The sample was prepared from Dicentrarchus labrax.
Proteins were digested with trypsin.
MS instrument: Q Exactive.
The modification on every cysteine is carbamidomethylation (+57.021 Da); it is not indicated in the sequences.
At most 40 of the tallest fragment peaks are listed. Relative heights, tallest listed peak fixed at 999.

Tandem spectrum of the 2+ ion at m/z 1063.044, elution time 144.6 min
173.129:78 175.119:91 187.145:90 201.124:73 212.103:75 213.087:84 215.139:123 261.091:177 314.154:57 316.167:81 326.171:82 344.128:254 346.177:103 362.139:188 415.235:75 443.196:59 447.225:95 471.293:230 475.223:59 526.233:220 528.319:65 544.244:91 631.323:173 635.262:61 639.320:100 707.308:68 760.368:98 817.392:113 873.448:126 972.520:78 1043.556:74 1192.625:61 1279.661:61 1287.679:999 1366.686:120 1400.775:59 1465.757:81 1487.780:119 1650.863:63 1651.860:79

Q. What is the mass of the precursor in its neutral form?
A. That works out to 2124.073 Da: (m/z − 1.00728) × 2.

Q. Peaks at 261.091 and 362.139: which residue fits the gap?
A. The gap is 101.048, which matches threonine (T), residue mass 101.048.

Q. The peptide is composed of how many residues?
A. It has 18 residues.

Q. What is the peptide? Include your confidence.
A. METLYSIPFAVLECPNIK (prob. 99%)

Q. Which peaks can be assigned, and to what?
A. 173.129: int(SI-CO), 187.145: int(TL-CO), 201.124: int(SI), 212.103: int(PN), 215.139: int(TL), 261.091: b2, 316.167: int(PFA), 344.128: b3-H2O, 362.139: b3, 415.235: int(PFAV), 447.225: a4, 471.293: y4, 475.223: b4, 528.319: int(PFAVL), 631.323: y5, 707.308: b6-H2O, 760.368: y6, 873.448: y7, 972.520: y8, 1043.556: y9, 1287.679: y11, 1400.775: y12, 1650.863: y14, 1651.860: y14 isotope